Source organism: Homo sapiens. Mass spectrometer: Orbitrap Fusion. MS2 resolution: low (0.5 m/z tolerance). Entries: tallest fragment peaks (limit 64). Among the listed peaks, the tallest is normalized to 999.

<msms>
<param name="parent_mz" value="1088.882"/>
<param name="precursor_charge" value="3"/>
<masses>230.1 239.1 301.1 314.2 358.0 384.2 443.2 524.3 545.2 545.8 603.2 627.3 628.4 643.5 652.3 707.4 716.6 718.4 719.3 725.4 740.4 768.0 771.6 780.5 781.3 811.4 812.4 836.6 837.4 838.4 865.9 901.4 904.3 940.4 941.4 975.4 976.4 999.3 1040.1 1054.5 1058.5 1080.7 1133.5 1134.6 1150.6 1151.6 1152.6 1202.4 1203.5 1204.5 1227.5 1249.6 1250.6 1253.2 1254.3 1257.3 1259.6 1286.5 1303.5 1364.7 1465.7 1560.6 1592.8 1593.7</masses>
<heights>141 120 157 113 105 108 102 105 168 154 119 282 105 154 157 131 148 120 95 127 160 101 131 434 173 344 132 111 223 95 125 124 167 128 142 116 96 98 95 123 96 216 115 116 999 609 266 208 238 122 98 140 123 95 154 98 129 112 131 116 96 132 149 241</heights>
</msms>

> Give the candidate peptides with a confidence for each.
#1 HTHVQDGEAGGITQQIGATNVPLEAINEQTK(+8) 0.99

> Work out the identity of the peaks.
y3 384.2
y5 627.3
y5^2+ 314.2
y6 740.4
y7 811.4
y8 940.4
y10 1150.6
y11 1249.6
y15 1592.8
b5 603.2
b6 718.4
b8 904.3
b9 975.4
b11^2+ 545.2
b12 1202.4
b13 1303.5
b13^2+ 652.3
b14^2+ 716.6
b15^2+ 780.5
b17^2+ 865.9
b18^2+ 901.4
b21^2+ 1058.5
b24^2+ 1227.5
y10-NH3 1133.5
b3-H2O 358.0
b13-NH3 1286.5
b25-H2O^2+ 1254.3
b2 or y2-NH3 239.1
y5 13C 628.4
y7 13C 812.4
y10 13C 1151.6
y11 13C 1250.6